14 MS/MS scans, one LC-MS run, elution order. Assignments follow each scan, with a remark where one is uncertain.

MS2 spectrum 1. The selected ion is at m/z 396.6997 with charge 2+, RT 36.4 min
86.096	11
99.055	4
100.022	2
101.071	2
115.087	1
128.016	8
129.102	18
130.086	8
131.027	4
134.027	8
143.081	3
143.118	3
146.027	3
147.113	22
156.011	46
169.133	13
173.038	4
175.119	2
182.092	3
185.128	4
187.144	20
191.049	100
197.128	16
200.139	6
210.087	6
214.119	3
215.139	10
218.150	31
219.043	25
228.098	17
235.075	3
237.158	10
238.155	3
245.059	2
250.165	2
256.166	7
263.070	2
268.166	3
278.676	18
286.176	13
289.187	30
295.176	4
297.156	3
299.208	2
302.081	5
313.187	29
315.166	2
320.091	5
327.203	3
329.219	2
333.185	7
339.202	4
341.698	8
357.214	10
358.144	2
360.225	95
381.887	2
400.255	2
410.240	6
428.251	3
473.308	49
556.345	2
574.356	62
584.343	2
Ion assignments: 86.10 [Imm-L/I]; 115.09 [AA-CO internal]; 129.10 [y1-H2O]; 130.09 [y1-NH3]; 143.08 [AA internal]; 147.11 [y1]; 185.13 [IA internal]; 187.14 [TI-CO internal]; 191.05 [a2]; 197.13 [TI-H2O internal]; 200.14 [y2-H2O]; 214.12 [AAA internal]; 215.14 [TI internal]; 218.15 [y2]; 219.04 [b2]; 235.08 [C[+58.0055]T-CO internal]; 237.16 [y5 2+]; 245.06 [C[+58.0055]T-H2O internal]; 256.17 [IAA internal]; 263.07 [C[+58.0055]T internal]; 268.17 [TIA-H2O internal]; 278.68 [y6-H2O 2+]; 286.18 [TIA internal]; 289.19 [y3]; 302.08 [b3-H2O]; 320.09 [b3]; 327.20 [IAAA internal]; 357.21 [TIAA internal]; 360.23 [y4]; 473.31 [y5]; 556.35 [y6-H2O]; 574.36 [y6]
Top hit: GC[+58.0055]TIAAAK
Estimated probability: 90%

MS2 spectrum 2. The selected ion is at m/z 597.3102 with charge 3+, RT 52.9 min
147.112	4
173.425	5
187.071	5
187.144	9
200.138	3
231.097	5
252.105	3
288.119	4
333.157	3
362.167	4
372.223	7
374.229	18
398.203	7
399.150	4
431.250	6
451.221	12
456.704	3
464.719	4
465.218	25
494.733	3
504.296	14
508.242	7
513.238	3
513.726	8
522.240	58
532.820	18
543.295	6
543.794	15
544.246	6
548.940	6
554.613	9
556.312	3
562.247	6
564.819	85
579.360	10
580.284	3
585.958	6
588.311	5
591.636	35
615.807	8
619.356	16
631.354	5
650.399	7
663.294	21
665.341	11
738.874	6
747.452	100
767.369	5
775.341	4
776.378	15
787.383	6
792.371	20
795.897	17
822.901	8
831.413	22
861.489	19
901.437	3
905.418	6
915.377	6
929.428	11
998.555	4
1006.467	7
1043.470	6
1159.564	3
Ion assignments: 147.11 [y1]; 200.14 [b2]; 333.16 [ANF internal]; 374.23 [y6 2+]; 431.25 [y7 2+]; 456.70 [b8-NH3 2+]; 465.22 [b8 2+]; 504.30 [AYIR internal]; 513.24 [b9-H2O 2+]; 513.73 [b9-NH3 2+]; 522.24 [b9 2+]; 543.30 [b5-NH3]; 554.61 [y14 3+]; 562.25 [b10-NH3 2+]; 579.36 [y4]; 580.28 [y9 2+]; 591.64 [precursor-NH3 3+]; 615.81 [y10 2+]; 631.35 [b6]; 650.40 [y5]; 665.34 [y11 2+]; 738.87 [y12 2+]; 747.45 [y6]; 775.34 [b7-NH3]; 787.38 [y13-NH3 2+]; 792.37 [b7]; 795.90 [y13 2+]; 822.90 [y14-NH3 2+]; 831.41 [y14 2+]; 861.49 [y7]; 901.44 [a8]; 929.43 [b8]; 998.56 [y8]; 1043.47 [b9]; 1159.56 [y9]
Top hit: KANFVAC[+58.0055]HNPAYIRK
Estimated probability: 90%

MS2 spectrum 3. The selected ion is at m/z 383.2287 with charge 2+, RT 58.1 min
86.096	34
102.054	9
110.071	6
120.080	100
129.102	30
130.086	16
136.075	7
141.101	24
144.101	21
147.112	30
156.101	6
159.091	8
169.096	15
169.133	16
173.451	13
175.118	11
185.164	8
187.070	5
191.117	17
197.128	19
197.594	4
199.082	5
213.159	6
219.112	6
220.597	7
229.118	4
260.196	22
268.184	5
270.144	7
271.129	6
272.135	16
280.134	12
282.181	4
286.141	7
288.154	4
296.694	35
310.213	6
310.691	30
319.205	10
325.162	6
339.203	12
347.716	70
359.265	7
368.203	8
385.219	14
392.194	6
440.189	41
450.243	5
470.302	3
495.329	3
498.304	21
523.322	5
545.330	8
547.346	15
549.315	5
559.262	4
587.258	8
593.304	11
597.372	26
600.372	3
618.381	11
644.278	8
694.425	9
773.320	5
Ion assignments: 86.10 [Imm-L/I]; 120.08 [Imm-F]; 129.10 [y1-H2O]; 130.09 [y1-NH3]; 147.11 [y1]; 191.12 [a2]; 219.11 [b2]; 260.20 [y2]; 270.14 [TSV-H2O internal]; 288.15 [TSV internal]; 359.27 [y3]; 547.35 [y5]; 600.37 [y6-H2O]; 618.38 [y6]
Top hit: FATSVIK
Estimated probability: 95%
Mods: none
Share of listed intensity explained: 34%
Bonds covered: 5 of 6
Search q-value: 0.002

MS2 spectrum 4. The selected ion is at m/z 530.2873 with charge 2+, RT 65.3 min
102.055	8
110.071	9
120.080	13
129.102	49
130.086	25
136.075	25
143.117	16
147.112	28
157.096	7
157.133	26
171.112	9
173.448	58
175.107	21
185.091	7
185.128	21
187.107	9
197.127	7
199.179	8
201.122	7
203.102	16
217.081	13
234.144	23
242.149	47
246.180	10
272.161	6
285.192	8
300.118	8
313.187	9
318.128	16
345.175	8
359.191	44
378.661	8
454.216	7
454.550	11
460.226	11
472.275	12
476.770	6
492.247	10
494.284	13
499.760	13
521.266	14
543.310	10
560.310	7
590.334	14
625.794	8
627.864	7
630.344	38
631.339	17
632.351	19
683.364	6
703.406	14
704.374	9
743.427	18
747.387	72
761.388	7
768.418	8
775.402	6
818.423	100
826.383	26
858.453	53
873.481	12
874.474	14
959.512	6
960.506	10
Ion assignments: 102.06 [Imm-E]; 129.10 [y1-H2O]; 130.09 [y1-NH3]; 147.11 [y1]; 187.11 [b2]; 560.31 [y5]; 631.34 [y6]; 873.48 [y8]; 960.51 [y9]
Top hit: VSELANELGK
Estimated probability: 85%
Lower-ranked matches: AGIADGSIEVK (prob. 10%)
Different peptides fit this precursor.
Mods: none
Share of listed intensity explained: 14%
Bonds covered: 5 of 9
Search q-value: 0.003
Probably mixed in: TTDLSALPDK, charge 2, m/z 530.78; its peaks: 203.10 [b2]; 318.13 [b3]; 359.19 [y3]; 472.28 [y4]; 630.34 [y6]; 743.43 [y7]; 858.45 [y8]; 959.51 [y9]

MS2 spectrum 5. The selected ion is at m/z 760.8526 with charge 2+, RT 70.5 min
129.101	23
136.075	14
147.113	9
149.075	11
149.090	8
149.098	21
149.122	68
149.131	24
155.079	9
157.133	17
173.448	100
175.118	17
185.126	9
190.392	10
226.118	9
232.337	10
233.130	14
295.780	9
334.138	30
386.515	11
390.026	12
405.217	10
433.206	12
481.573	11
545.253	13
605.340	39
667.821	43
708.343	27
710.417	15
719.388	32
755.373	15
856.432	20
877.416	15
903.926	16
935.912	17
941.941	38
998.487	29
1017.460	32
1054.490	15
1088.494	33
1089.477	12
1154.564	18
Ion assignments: 136.08 [Imm-Y]; 175.12 [y1]; 334.14 [b3]; 433.21 [b4]; 605.34 [y5]; 667.82 [y11 2+]; 719.39 [y6]; 856.43 [y7]; 1017.46 [y8]; 1088.49 [y9]
Top hit: ADFVAC[+58.0055]HNPAYVR
Estimated probability: 90%

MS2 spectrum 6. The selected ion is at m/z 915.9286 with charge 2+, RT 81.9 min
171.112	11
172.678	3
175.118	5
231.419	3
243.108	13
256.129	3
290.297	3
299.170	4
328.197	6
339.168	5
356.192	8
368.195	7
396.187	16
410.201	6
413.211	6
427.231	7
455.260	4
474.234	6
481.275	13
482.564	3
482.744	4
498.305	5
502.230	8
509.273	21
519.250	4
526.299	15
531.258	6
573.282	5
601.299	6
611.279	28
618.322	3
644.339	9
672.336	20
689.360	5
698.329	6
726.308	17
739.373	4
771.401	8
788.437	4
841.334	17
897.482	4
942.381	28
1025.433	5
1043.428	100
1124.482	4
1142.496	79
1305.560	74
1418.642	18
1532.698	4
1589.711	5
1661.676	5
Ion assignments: 171.11 [b2]; 175.12 [y1]; 243.11 [AGN internal]; 299.17 [b4]; 356.19 [AGNL internal]; 396.19 [b5-NH3]; 413.21 [b5]; 498.31 [a6]; 509.27 [b6-NH3]; 526.30 [b6]; 611.28 [y5]; 672.34 [b7-NH3]; 689.36 [b7]; 726.31 [y6]; 771.40 [b8-NH3]; 788.44 [b8]; 841.33 [y7]; 942.38 [y8]; 1043.43 [y9]; 1124.48 [y10-H2O]; 1142.50 [y10]; 1305.56 [y11]; 1418.64 [y12]; 1532.70 [y13]; 1589.71 [y14]
Top hit: AVAGNLYVTTDDGSYER
Estimated probability: 99%
Mods: none
Share of listed intensity explained: 79%
Bonds covered: 12 of 16
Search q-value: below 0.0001

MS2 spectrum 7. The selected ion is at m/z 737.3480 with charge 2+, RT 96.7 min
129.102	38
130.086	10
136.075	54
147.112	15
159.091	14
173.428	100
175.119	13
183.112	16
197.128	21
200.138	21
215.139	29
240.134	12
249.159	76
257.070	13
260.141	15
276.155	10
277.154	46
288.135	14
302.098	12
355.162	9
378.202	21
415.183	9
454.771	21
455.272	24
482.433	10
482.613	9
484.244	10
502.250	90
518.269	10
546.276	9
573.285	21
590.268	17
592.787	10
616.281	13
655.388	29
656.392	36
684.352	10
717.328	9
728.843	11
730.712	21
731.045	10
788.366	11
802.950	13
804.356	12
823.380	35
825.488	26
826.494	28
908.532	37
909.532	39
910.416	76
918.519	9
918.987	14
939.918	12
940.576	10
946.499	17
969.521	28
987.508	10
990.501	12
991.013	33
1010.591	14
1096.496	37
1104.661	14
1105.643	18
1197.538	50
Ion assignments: 129.10 [y1-H2O]; 130.09 [y1-NH3]; 136.08 [Imm-Y]; 147.11 [y1]; 159.09 [Imm-W]; 197.13 [LT-H2O internal]; 215.14 [LT internal]; 249.16 [a2]; 260.14 [TW-CO internal]; 276.16 [y2]; 277.15 [b2]; 288.14 [TW internal]; 378.20 [b3]; 484.24 [y4-H2O]; 502.25 [y4]; 546.28 [b4-H2O]; 573.29 [y5]; 590.27 [y10-H2O 2+]; 728.84 [precursor-NH3 2+]; 823.38 [y7]; 910.42 [y8]; 1096.50 [y9]; 1197.54 [y10]
Top hit: YLTWSSYAPEEK
Estimated probability: 99%
Mods: none
Share of listed intensity explained: 48%
Bonds covered: 8 of 11
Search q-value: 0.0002

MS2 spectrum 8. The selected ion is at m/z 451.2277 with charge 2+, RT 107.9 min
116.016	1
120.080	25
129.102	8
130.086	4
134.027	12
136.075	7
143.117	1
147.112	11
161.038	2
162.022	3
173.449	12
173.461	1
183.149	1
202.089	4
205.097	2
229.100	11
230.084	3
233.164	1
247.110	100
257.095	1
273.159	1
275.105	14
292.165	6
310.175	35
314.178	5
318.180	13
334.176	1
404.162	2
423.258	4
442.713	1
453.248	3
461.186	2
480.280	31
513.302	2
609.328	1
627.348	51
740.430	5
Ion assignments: 120.08 [Imm-F]; 129.10 [y1-H2O]; 130.09 [y1-NH3]; 134.03 [a1]; 136.08 [Imm-Y]; 147.11 [y1]; 205.10 [FG internal]; 247.11 [a2]; 257.10 [b2-H2O]; 275.11 [b2]; 292.17 [y2-H2O]; 310.18 [y2]; 314.18 [y5 2+]; 318.18 [LFG internal]; 334.18 [GIY internal]; 404.16 [b3-H2O]; 423.26 [y3]; 442.71 [precursor-NH3 2+]; 461.19 [b4-H2O]; 480.28 [y4]; 627.35 [y5]; 740.43 [y6]
Top hit: C[+58.0055]LFGIYK
Estimated probability: 90%

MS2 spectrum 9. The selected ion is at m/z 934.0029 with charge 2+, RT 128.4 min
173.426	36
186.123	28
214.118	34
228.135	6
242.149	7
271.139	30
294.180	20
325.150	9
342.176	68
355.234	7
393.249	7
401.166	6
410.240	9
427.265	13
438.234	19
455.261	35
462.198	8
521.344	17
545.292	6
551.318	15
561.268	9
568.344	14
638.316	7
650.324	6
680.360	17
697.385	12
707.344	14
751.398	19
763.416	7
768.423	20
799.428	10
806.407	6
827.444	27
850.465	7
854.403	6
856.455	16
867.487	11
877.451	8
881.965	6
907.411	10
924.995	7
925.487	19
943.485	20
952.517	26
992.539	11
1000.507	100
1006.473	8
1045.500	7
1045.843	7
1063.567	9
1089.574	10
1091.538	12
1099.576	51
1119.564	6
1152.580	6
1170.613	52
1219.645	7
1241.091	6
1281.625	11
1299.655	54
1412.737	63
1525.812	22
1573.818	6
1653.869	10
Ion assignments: 186.12 [a2]; 214.12 [b2]; 228.14 [VGA internal]; 242.15 [GAI internal]; 271.14 [b3]; 294.18 [y2]; 325.15 [b4-NH3]; 342.18 [b4]; 355.23 [GAIL internal]; 393.25 [y3]; 427.27 [a5]; 438.23 [b5-NH3]; 455.26 [b5]; 521.34 [y4]; 551.32 [b6-NH3]; 568.34 [b6]; 680.36 [b7-NH3]; 697.39 [b7]; 751.40 [b8-NH3]; 763.42 [y14 2+]; 768.42 [b8]; 799.43 [y6]; 827.44 [y16 2+]; 850.47 [b9-NH3]; 856.46 [y7]; 867.49 [b9]; 925.00 [precursor-H2O 2+]; 925.49 [precursor-NH3 2+]; 943.49 [y8]; 1000.51 [y9]; 1099.58 [y10]; 1170.61 [y11]; 1299.66 [y12]; 1412.74 [y13]; 1525.81 [y14]; 1573.82 [b16]; 1653.87 [y16]
Top hit: NVGAILEAVGSGYDKVFK
Estimated probability: 99%
Mods: none
Share of listed intensity explained: 77%
Bonds covered: 14 of 17
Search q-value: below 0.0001

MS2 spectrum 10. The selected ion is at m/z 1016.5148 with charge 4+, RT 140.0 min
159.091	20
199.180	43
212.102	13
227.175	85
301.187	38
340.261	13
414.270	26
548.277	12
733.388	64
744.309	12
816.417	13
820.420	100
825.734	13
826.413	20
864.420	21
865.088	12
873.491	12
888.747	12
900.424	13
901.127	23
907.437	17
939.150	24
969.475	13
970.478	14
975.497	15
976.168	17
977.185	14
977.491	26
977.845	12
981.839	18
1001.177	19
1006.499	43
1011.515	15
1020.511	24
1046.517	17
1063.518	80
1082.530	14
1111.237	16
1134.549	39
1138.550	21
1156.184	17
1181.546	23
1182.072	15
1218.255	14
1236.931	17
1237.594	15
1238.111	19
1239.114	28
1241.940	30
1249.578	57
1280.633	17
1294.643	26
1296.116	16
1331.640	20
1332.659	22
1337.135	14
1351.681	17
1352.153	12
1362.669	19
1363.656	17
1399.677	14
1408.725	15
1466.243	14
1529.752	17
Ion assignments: 159.09 [Imm-W]; 199.18 [a2]; 227.18 [b2]; 301.19 [y3]; 340.26 [b3]; 414.27 [y4]; 733.39 [y7]; 820.42 [y8]; 901.13 [b24 3+]; 1006.50 [y9]; 1011.52 [y19-H2O 2+]; 1063.52 [y10]; 1134.55 [y11]; 1241.94 [y34 3+]; 1249.58 [y12]; 1362.67 [y13]
Top hit: LLLPVDHVEGKEFSNDTEHKVVDVIDAGWSGFDIGPK
Estimated probability: 90%
Mods: none
Share of listed intensity explained: 46%
Bonds covered: 11 of 36
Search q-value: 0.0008

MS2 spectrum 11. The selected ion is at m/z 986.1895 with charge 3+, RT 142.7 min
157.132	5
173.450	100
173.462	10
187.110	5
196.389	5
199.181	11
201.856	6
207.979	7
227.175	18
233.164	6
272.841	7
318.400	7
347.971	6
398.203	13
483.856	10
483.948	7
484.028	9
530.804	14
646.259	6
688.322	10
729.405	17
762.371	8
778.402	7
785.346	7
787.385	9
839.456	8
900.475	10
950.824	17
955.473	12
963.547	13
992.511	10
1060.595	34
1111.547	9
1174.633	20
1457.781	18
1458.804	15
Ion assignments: 199.18 [a2]; 227.18 [b2]; 398.20 [PSVN internal]; 530.80 [y9 2+]; 688.32 [PQVFDT internal]; 729.41 [y13 2+]; 900.48 [b9]; 963.55 [y8]; 1060.60 [y9]; 1174.63 [y10]; 1457.78 [y13]
Top hit: LIVSDVDGTLVQDGSPSVNPQVFDTILK
Estimated probability: 60%

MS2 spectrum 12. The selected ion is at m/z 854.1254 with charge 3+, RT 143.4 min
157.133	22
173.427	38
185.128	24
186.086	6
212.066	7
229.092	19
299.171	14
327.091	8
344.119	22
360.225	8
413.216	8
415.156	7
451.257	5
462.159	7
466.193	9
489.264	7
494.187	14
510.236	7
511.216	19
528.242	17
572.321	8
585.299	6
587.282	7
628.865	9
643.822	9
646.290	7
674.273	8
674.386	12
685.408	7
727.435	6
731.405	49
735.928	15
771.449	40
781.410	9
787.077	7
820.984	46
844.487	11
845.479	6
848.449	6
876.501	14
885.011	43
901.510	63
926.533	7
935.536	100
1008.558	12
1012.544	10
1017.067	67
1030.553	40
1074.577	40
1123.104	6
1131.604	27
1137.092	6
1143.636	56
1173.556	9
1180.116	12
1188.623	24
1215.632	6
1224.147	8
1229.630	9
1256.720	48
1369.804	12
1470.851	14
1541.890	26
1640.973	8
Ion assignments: 157.13 [a2]; 185.13 [b2]; 186.09 [AN internal]; 229.09 [NN internal]; 299.17 [b3]; 344.12 [NND internal]; 360.23 [y3]; 413.22 [b4]; 415.16 [ANND internal]; 451.26 [y9 2+]; 489.26 [y4]; 494.19 [NDYT internal]; 510.24 [b5-H2O]; 511.22 [b5-NH3]; 528.24 [b5]; 572.32 [y11 2+]; 628.87 [y12 2+]; 674.27 [b6-NH3]; 674.39 [y6]; 685.41 [y13 2+]; 731.41 [y7]; 735.93 [y14 2+]; 771.45 [y15 2+]; 820.98 [y16 2+]; 844.49 [y8]; 848.45 [precursor-NH3 3+]; 876.50 [y17-NH3 2+]; 885.01 [y17 2+]; 901.51 [y9]; 926.53 [y18-H2O 2+]; 935.54 [y18 2+]; 1008.56 [y19-NH3 2+]; 1012.54 [y10-H2O]; 1017.07 [y19 2+]; 1030.55 [y10]; 1074.58 [y20 2+]; 1131.60 [y21 2+]; 1143.64 [y11]; 1173.56 [b11-H2O]; 1180.12 [y22-NH3 2+]; 1188.62 [y22 2+]; 1215.63 [y23-NH3 2+]; 1224.15 [y23 2+]; 1256.72 [y12]; 1369.80 [y13]; 1470.85 [y14]; 1541.89 [y15]
Top hit: LANNDYTQVATIILEGLGGKENVK
Estimated probability: 99%
Mods: none
Share of listed intensity explained: 87%
Bonds covered: 20 of 23
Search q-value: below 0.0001

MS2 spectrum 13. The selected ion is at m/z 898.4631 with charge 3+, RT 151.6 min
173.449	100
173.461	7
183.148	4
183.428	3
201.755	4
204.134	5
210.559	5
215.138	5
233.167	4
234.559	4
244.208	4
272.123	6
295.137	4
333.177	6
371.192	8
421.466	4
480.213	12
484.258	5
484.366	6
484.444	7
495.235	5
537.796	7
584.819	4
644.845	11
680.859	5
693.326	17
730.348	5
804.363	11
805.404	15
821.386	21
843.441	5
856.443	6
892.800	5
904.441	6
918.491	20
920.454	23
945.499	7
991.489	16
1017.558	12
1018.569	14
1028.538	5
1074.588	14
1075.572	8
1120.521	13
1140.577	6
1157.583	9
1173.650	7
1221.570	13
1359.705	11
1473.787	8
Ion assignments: 204.13 [y2]; 215.14 [LT internal]; 272.12 [GVD internal]; 333.18 [y3]; 371.19 [VGVD internal]; 480.21 [y4]; 537.80 [b10 2+]; 644.85 [b12 2+]; 693.33 [y6]; 804.36 [y7-NH3]; 805.40 [b7]; 821.39 [y7]; 843.44 [b16-NH3 2+]; 892.80 [precursor-NH3 3+]; 918.49 [b8]; 920.45 [y8]; 991.49 [y9]; 1017.56 [b9]; 1018.57 [b9 M+1]; 1074.59 [b10]; 1120.52 [y10]; 1140.58 [y21 2+]; 1157.58 [y11-CH4SO]; 1173.65 [b11]; 1221.57 [y11]; 1359.71 [b13]
Top hit: KVGEDIYIVGVDALTEAVQNVM[+15.9949]EGK
Estimated probability: 99%
Mods: oxidation on M22
Share of listed intensity explained: 57%
Bonds covered: 17 of 24
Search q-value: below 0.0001

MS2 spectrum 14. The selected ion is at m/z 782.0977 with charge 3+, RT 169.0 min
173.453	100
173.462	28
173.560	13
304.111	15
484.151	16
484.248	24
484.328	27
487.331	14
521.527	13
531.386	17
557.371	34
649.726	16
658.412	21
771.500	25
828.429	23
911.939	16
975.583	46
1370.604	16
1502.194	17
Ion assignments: 557.37 [y5]; 658.41 [y6]; 771.50 [y7]; 828.43 [b8]; 975.58 [y9]
Top hit: FGGQDLPIIAEDLGFLTPTVLK
Estimated probability: 60%

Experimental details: Anaerobic cultures treated 4 h with 50 µM urolithin M6 or DMSO; cells pelleted, PBS-washed, sonicated in Tris/NaCl lysis buffer with protease inhibitors; soluble proteins analysed by untargeted LC-MS/MS on an Orbitrap Fusion. Conditions of this sample: material: cell lysate; treatment: vehicle (DMSO); time: 4 h. The peptides come from proteins digested with trypsin. Acquisition instrument: Orbitrap Fusion.